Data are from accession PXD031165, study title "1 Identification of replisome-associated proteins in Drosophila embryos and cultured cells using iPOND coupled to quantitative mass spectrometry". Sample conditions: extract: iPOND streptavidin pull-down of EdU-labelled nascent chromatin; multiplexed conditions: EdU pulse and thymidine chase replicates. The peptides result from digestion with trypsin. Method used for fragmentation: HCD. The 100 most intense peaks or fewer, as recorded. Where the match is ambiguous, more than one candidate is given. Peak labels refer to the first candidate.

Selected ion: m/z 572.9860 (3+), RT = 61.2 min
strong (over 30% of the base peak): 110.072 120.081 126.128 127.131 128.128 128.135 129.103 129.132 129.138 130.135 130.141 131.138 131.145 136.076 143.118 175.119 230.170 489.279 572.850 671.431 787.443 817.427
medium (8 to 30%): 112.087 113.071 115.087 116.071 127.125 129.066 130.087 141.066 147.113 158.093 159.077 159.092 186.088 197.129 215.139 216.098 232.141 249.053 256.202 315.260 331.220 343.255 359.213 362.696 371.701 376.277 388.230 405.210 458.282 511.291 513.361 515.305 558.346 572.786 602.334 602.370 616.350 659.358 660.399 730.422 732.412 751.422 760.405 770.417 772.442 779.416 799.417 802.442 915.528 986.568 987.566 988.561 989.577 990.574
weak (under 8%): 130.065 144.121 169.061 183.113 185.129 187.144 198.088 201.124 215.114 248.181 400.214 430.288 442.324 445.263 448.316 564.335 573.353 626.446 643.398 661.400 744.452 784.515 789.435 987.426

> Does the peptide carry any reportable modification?
Yes. Modification(s): a TMT 6/10/11-plex tag on the N-terminus.

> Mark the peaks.
175.119 y1 +R, 388.230 y4 +GGV, 489.279 y5 +T, 730.422 y7 +QI, 787.443 y8 +G, 359.213 b1 +[+229.1629]-E, 458.282 b2 +V, 515.305 b3 +G, 602.334 b4 +S, 659.358 b5 +G, 760.405 b6 +T, 817.427 b7 +G, 158.093 y1-NH3, 770.417 y8-NH3, 799.417 b7-H2O, 331.220 a1, 430.288 a2, 732.412 a6, 789.435 a7, 198.088 GTG-H2O internal, 216.098 GTG internal, 112.087 imm R-NH3, 230.170 intact tag, 126.128 reporter, 127.125 reporter, 127.131 reporter, 128.128 reporter, 128.135 reporter, 129.132 reporter, 129.138 reporter, 130.135 reporter, 130.141 reporter, 131.138 reporter, 131.145 reporter

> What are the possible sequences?
[+229.1629]-EVGSGTGIGQITGGVR
Estimated confidence: almost certain

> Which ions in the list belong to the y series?
y1, y4, y5, y7 and y8.

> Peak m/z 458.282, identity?
The peak at m/z 458.282 belongs to b2, i.e. the first 2 residues (EV), charge 1+.

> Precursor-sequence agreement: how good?
Compared with the calculated m/z (572.9862), the error amounts to -0.4 ppm.